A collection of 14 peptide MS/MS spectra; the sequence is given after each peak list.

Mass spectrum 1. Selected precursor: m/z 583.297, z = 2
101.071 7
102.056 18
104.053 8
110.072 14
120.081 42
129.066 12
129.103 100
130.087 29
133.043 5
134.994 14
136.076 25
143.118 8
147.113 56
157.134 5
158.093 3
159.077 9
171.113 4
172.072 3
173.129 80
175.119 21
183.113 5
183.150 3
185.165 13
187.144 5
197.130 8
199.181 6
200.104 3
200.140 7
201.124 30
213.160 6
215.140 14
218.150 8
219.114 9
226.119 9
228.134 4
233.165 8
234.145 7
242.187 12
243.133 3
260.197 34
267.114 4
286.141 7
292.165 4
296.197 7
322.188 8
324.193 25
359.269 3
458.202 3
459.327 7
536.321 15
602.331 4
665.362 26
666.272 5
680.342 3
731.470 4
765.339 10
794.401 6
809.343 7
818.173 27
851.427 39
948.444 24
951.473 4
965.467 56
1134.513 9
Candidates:
1) SLNGEETLFR, probability 99%
Chemical formula: C50H80N14O18; Bond coverage: 7 of 9; Source protein: Dynein heavy chain, putative (Tb11.02.0760, Q386I6); Order not fixed by the main ion series: S1-L2, T7-L8
Annotated peaks:
173.129	a2
965.467	y8
120.081	imm F
851.427	y7
201.124	b2
665.362	y5
948.444	y8-NH3
175.119	y1
102.056	imm E
536.321	y4
322.188	y2
794.401	y6
183.113	b2-H2O
158.093	y1-NH3

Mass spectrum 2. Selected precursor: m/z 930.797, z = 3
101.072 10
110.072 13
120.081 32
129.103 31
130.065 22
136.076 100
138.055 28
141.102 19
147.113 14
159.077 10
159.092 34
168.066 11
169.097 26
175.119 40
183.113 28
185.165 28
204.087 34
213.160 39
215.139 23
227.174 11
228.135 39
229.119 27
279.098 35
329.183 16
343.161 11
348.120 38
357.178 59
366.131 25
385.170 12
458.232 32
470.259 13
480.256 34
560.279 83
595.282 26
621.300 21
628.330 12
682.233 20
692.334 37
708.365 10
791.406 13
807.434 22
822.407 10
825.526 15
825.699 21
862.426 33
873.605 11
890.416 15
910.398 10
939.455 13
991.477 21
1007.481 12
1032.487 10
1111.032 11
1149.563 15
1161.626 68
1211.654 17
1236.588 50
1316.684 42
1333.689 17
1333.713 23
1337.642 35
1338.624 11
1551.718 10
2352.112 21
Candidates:
1) GAVEITGVDAVGGIDVTSSAEAVAYSSHK, probability 99%
Chemical formula: C119H192N32O45; Bond coverage: 17 of 28; Source protein: ER membrane protein complex subunit 1 (Tb04.5E12.1170, Q57ZY7); Order not fixed by the main ion series: G1-V3, T6-G7, D9-A10, V11-I14, D15-V16, S19-A20, S26-H28
Annotated peaks:
136.076	imm Y
357.178	b4
1236.588	y12
228.135	b3
692.334	y6
1337.642	y13
862.426	y8
458.232	y4
129.103	y1-H2O
621.300	y5
991.477	y9
329.183	a4
1149.563	y11
147.113	y1
110.072	imm H
470.259	b5
939.455	y19²⁺
791.406	y7
628.330	b7
343.161	int(GVDA)
1551.718	y15
1032.487	y21²⁺
101.072	a2

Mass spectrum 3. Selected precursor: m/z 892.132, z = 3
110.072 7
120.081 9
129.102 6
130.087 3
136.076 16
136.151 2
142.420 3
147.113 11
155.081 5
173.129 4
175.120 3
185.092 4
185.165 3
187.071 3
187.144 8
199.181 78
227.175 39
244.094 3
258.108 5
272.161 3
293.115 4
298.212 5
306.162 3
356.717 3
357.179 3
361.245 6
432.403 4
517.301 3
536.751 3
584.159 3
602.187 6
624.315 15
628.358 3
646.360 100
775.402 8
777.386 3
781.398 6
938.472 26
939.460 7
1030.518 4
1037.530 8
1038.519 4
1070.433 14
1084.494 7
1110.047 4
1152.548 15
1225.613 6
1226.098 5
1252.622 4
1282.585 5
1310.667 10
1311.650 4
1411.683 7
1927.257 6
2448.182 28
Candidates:
1) LLAGTTGVHPYEALVDVYEPGMTLK, probability 90%
Chemical formula: C122H192N28O37S; Bond coverage: 11 of 24; Source protein: carboxypeptidase Taq (Tb11.02.0100, Q386R0); Order not fixed by the main ion series: G4-T5, T6-A13, L14-V15, P20-M22, T23-L24
Annotated peaks:
646.360	y6
199.181	a2
227.175	b2
2448.182	y23
938.472	y8
136.076	imm Y
1152.548	y10
147.113	y1
1310.667	b13
1037.530	y9
775.402	y7
110.072	imm H
361.245	y3
129.102	y1-H2O
155.081	int(PG)
298.212	b3
293.115	int(YE)
1110.047	y20²⁺
628.358	y6-H2O
130.087	y1-NH3

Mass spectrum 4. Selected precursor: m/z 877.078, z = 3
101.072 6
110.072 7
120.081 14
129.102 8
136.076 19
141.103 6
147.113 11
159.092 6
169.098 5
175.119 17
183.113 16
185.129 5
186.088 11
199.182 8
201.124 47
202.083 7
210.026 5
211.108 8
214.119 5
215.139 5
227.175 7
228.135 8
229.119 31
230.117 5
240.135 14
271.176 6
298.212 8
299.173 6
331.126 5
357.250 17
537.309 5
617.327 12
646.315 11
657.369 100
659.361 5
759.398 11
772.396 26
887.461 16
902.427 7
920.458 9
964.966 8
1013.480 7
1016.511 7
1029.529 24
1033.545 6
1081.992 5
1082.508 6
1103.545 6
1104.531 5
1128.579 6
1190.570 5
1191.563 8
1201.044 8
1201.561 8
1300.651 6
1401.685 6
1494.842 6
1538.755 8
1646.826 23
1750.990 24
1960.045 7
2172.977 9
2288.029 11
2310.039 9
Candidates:
1) EVLDEDGWFHTGDVGSIDPNGTLR, probability 99%
Chemical formula: C114H169N31O41; Bond coverage: 11 of 23; Source protein: Fatty acyl CoA synthetase 3 (Tb09.160.2810, Q38FB8); Order not fixed by the main ion series: E1-V2, E5-D6, G7-F9, G12-V14, G15-I17, P19-L23
Annotated peaks:
657.369	y6
201.124	a2
229.119	b2
772.396	y7
1029.529	y10
175.119	y1
120.081	imm F
2288.029	y21
2172.977	y20
1201.044	y22²⁺
211.108	b2-H2O
1538.755	y15
964.966	y18²⁺
110.072	imm H
1013.480	y19-H2O²⁺
1300.651	y13
159.092	imm W
271.176	y2-NH3
1401.685	y14
215.139	int(TL)

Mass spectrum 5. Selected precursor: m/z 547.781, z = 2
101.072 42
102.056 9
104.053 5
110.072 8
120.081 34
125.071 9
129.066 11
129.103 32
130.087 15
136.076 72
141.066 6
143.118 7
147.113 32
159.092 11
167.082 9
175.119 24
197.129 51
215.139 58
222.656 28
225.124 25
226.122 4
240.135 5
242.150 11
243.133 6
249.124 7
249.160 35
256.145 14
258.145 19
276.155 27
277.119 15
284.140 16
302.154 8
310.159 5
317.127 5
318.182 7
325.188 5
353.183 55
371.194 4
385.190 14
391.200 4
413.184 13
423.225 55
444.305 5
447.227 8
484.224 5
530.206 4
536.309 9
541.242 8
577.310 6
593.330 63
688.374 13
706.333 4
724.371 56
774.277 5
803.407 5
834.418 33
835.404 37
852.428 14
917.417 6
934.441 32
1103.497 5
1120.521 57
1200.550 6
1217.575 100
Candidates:
1) ELQMGIFEK, probability 99%
Chemical formula: C49H79N11O15S; Bond coverage: 7 of 8; Source protein: Probable eukaryotic initiation factor 4A (Tb10.70.3290, Q38BK1); Order not fixed by the main ion series: E1-L2
Annotated peaks:
593.330	y5
215.139	a2
724.371	y6
353.183	b3-H2O
423.225	y3
101.072	imm Q
835.404	y7-NH3
120.081	imm F
834.418	y7-H2O
129.103	y1-H2O
147.113	y1
276.155	y2
225.124	b2-H2O
258.145	y2-H2O
130.087	y1-NH3
277.119	int(FE)
852.428	y7
242.150	int(LQ)
102.056	a1
536.309	y4
541.242	b5-H2O
447.227	int(GIFE)
302.154	int(MGI)
318.182	int(GIF)
249.124	int(FE-CO)
243.133	b2
104.053	imm M
484.224	b4-H2O
317.127	int(QMG)
371.194	b3

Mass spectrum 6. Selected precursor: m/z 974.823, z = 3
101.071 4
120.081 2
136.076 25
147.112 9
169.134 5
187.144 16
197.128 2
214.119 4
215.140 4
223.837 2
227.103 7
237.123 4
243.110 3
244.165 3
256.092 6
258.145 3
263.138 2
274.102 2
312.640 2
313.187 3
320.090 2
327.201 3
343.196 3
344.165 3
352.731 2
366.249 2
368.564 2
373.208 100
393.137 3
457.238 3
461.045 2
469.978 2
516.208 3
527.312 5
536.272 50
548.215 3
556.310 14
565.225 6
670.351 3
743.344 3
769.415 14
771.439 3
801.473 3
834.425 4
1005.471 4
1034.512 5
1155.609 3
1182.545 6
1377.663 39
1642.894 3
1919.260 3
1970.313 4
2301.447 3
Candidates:
1) TLQNVNVVIATYNDPVM[Oxidation]GDVQVYPEK, probability 90%
Chemical formula: C129H204N32O43S; Bond coverage: 11 of 25; Source protein: Elongation factor 2 (Tb10.70.2650, Q38BE4); Order not fixed by the main ion series: T1-L2, V8-D14, P15-M17, G18-V22, P24-E25
Annotated peaks:
373.208	y3
536.272	y4
1377.663	y12
136.076	imm Y
187.144	a2
769.415	b7
556.310	b5
147.112	y1
227.103	int(PE)
1034.512	y9
214.119	int(NV)
215.140	b2
101.071	imm Q
516.208	int(PVM[Oxidation]GD)
670.351	b6
343.196	b3
313.187	int(VNV)
258.145	y2-H2O
393.137	int(YND)
457.238	b4
243.110	int(QN)
327.201	int(VQV)
344.165	int(PVM[Oxidation])
320.090	int(M[Oxidation]GD)
197.128	b2-H2O
263.138	int(VY)

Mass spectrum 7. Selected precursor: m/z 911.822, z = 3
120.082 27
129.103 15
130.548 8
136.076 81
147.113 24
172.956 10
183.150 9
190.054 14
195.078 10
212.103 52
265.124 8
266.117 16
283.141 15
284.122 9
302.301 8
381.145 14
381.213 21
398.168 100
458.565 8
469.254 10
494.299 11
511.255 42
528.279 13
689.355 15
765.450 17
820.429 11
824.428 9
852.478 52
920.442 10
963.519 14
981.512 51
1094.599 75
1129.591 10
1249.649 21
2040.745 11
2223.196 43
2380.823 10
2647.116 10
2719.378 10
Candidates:
1) NPADLPWGKLGVEYVIESTGLFTVK, probability 90%
Chemical formula: C128H197N29O37; Bond coverage: 11 of 24; Order not fixed by the main ion series: N1-P2, P6-E13, Y14-V15, T19-L21, F22-V24
Annotated peaks:
398.168	b4
136.076	imm Y
1094.599	y10
212.103	b2
852.478	y8
981.512	y9
2223.196	y20
511.255	b5
120.082	imm F
147.113	y1
765.450	y7
266.117	b3-NH3
689.355	b13²⁺
283.141	b3
129.103	y1-H2O
381.145	b4-NH3
963.519	y9-H2O
494.299	y4
820.429	b15²⁺
195.078	b2-NH3
469.254	int(PWGK)
284.122	int(PAD)
265.124	b3-H2O

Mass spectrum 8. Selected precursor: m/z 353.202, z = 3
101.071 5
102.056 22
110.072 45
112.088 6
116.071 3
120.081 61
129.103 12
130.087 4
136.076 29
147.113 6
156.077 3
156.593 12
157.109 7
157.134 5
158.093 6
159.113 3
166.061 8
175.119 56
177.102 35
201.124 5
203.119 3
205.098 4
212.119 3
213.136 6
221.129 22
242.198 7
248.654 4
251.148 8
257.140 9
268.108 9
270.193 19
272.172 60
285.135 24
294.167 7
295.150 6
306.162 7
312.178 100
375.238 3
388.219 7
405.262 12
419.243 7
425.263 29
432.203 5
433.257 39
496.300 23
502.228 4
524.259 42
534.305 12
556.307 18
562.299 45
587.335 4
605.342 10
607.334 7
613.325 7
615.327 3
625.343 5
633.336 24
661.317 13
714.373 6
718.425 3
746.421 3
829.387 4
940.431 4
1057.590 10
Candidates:
1) RLYEALHR, probability 99%
Chemical formula: C47H76N16O12; Bond coverage: 6 of 7; Source protein: Intraflagellar transport protein IFT88, putative (Tb11.55.0006, Q386Y0); Order not fixed by the main ion series: R1-L2
Annotated peaks:
312.178	y2
175.119	y1
562.299	b4
110.072	imm H
433.257	b3
425.263	y3
136.076	imm Y
633.336	b5
496.300	y4
102.056	imm E
270.193	b2
156.593	y2²⁺
534.305	a4
405.262	a3
605.342	a5
1057.590	parent
157.109	y1-H2O
242.198	a2
607.334	y5-H2O
294.167	y2-H2O
295.150	y2-NH3
158.093	y1-NH3
112.088	imm R-NH3
213.136	y3²⁺
625.343	y5
248.654	y4²⁺
718.425	a6
746.421	b6
615.327	b5-H2O

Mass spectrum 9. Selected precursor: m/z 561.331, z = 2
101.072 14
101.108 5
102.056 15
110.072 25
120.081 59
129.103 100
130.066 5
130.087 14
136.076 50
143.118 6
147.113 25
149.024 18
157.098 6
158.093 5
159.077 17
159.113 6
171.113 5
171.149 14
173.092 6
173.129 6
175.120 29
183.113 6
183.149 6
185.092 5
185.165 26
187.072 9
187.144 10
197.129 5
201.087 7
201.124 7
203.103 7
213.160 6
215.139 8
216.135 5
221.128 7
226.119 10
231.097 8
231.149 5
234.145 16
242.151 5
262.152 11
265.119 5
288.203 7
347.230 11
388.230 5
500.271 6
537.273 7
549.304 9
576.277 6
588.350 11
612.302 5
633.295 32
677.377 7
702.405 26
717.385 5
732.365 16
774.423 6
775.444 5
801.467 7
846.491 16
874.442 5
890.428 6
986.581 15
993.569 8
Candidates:
1) KFTDIAVLSK, probability 99%
Chemical formula: C52H88N12O15; Bond coverage: 5 of 9; Source protein: aspartate--tRNA ligase (Tb06.28P18.1030, Q585M3); Order not fixed by the main ion series: T3-V7
Annotated peaks:
129.103	y1-H2O
120.081	imm F
147.113	y1
846.491	y8
234.145	y2
130.087	y1-NH3
347.230	y3
993.569	y9
775.444	b7
101.108	a1
216.135	y2-H2O

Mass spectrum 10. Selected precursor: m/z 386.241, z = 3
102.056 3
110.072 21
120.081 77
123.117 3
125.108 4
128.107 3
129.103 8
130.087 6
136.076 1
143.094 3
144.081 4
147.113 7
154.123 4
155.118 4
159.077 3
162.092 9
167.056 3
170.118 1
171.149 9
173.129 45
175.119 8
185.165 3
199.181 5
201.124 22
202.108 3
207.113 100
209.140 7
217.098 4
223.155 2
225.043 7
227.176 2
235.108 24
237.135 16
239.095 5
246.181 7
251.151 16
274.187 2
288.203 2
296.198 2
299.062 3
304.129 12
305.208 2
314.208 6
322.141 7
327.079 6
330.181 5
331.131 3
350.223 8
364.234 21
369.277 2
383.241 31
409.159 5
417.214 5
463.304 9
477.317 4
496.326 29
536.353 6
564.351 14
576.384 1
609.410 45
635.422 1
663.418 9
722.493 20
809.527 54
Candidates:
1) LSFSILLHVK, probability 99%
Chemical formula: C56H93N13O13; Bond coverage: 8 of 9; Source protein: CAAX prenyl protease (Tb09.211.0680, Q38E89); Order not fixed by the main ion series: L1-S2
Annotated peaks:
207.113	int(SF-CO)
120.081	imm F
809.527	y7
609.410	y5
173.129	a2
383.241	y3
496.326	y4
235.108	int(SF)
201.124	b2
364.234	int(LLH)
110.072	imm H
722.493	y6
251.151	int(LH)
237.135	int(HV)
304.129	int(SFS-H2O)
463.304	int(LLHV)
129.103	y1-H2O
246.181	y2
209.140	int(HV-CO)
147.113	y1
322.141	int(SFS)
314.208	int(SIL)
130.087	y1-NH3
330.181	b3-H2O
199.181	int(IL-CO)
417.214	b4-H2O
477.317	int(ILLH)
217.098	int(SF-H2O)
227.176	int(IL)
305.208	y5²⁺
223.155	int(LH-CO)
296.198	int(SIL-H2O)

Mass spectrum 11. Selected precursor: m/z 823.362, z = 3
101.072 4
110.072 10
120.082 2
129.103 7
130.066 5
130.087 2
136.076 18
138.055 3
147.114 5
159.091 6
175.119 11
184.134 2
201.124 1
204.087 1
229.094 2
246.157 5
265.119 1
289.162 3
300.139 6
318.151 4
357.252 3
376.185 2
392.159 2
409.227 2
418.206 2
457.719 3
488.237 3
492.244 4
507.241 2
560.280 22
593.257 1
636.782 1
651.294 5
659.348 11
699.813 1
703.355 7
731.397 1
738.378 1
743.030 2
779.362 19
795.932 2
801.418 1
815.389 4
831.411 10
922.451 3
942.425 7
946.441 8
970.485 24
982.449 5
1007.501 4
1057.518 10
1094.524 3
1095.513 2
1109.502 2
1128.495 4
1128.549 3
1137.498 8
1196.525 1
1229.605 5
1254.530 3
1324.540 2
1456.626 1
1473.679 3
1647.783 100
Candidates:
1) HGVGHYQYADGSSYDGAWVENR, probability 99%
Chemical formula: C108H146N32O36; Bond coverage: 16 of 21; Source protein: Phosphatidylinositol 4-phosphate 5-kinase (Tb07.21H15.560, Q57XR1); Order not fixed by the main ion series: H1-G2, V3-H5, G16-A17, W18-V19
Annotated peaks:
779.362	b7
136.076	imm Y
175.119	y1
110.072	imm H
831.411	y7
946.441	y8
1137.498	y20²⁺
942.425	b8
703.355	y5
159.091	imm W
651.294	b6
1128.495	b10
101.072	imm Q
289.162	y2
488.237	b5
1254.530	b12-H2O
418.206	y3
507.241	b9²⁺
1109.502	y9
1196.525	y10
593.257	b11²⁺
636.782	b12²⁺

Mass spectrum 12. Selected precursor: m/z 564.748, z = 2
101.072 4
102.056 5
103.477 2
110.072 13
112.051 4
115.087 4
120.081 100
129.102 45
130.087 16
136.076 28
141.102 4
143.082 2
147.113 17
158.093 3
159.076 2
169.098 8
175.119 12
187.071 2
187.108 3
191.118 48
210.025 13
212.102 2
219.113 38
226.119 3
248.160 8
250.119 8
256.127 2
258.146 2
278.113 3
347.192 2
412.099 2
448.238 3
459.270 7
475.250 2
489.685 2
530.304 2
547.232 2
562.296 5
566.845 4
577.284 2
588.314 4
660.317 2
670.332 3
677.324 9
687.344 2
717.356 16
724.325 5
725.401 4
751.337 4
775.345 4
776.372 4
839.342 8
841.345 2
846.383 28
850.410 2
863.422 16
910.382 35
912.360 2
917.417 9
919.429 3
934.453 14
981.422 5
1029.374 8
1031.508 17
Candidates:
1) FAADM[Oxidation]ETAEK, probability 99%
Chemical formula: C47H73N11O19S; Bond coverage: 8 of 9; Source protein: Uncharacterized protein (Tb11.01.5780, Q382B8); Order not fixed by the main ion series: A8-E9
Annotated peaks:
120.081	imm F
191.118	a2
129.102	y1-H2O
219.113	b2
910.382	y8
846.383	y8-CH4SO
147.113	y1
130.087	y1-NH3
917.417	y9-CH4SO
839.342	y7
102.056	imm E
981.422	y9
724.325	y6
775.345	y7-CH4SO
115.087	int(AA-CO)
448.238	y4
258.146	y2-H2O
347.192	y3
187.071	int(AD)
660.317	y6-CH4SO
577.284	y5
143.082	int(AA)
159.076	int(AD-CO)

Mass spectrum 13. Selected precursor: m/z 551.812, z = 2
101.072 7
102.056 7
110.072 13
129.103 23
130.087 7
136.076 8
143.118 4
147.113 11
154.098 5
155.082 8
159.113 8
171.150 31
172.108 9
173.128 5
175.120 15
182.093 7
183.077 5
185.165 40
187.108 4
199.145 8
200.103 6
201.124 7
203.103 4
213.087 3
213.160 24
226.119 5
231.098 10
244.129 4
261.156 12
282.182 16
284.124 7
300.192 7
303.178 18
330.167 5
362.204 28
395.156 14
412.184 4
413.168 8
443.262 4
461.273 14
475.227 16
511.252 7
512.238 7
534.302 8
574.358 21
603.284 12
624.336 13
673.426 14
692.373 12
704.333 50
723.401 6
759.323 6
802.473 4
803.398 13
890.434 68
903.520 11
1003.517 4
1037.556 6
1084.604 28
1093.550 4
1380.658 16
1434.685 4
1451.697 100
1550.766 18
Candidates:
1) QATEVLVTNK, probability 90%
Chemical formula: C47H83N13O17; Bond coverage: 8 of 9; Source protein: Uncharacterized protein (Tb04.3I12.90, Q583G4); Order not fixed by the main ion series: Q1-A2
Annotated peaks:
362.204	y3
129.103	y1-H2O
574.358	y5
673.426	y6
461.273	y4
624.336	b6-H2O
261.156	y2
147.113	y1
903.520	y8
172.108	a2
413.168	b4-NH3
182.093	b2-H2O
102.056	imm E
101.072	a1
511.252	b5-H2O
284.124	b3-NH3
512.238	b5-NH3
130.087	y1-NH3
200.103	b2
723.401	b7-H2O
183.077	b2-NH3
330.167	int(TEV)
802.473	y7
412.184	b4-H2O
443.262	y4-H2O
244.129	y2-NH3

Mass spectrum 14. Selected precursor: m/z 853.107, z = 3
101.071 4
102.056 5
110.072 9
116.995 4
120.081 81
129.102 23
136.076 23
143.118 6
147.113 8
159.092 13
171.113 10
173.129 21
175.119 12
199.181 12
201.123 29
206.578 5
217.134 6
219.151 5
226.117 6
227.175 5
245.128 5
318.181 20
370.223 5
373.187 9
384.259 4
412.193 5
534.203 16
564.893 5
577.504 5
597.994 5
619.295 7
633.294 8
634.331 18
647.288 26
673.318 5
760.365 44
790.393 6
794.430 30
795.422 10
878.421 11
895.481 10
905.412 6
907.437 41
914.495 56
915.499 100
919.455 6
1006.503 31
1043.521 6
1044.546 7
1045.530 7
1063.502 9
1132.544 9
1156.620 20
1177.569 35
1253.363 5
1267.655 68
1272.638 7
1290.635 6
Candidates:
1) [Gln->pyro-Glu]-QNHGNILFVGNIPFQTPWQHVK, probability 90%
Chemical formula: C120H173N33O30; Bond coverage: 10 of 21; Source protein: RNA-binding protein, putative (Tb09.211.4540, Q38D54); Order not fixed by the main ion series: Q1-N5, G10-N11, P13-Q15, P17-V21
Annotated peaks:
120.081	imm F
1267.655	y10
760.365	b7
907.437	b8
1177.569	b11
1006.503	b9
794.430	y6
647.288	b6
129.102	y1-H2O
634.331	y10²⁺
534.203	b5
159.092	imm W
199.181	int(IL-CO)
895.481	y7
373.187	int(PFQ)
110.072	imm H
147.113	y1
1272.638	b12-H2O
1045.530	b10-H2O
619.295	a6
1290.635	b12
217.134	int(PF-CO)
245.128	int(PF)
227.175	int(IL)
101.071	imm Q

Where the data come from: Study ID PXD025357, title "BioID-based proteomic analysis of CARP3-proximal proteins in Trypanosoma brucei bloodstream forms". organism=Trypanosoma brucei. The peptides result from digestion with trypsin. Source instrument: Q Exactive. Charge deconvolution was applied to those fragments whose charge was readable.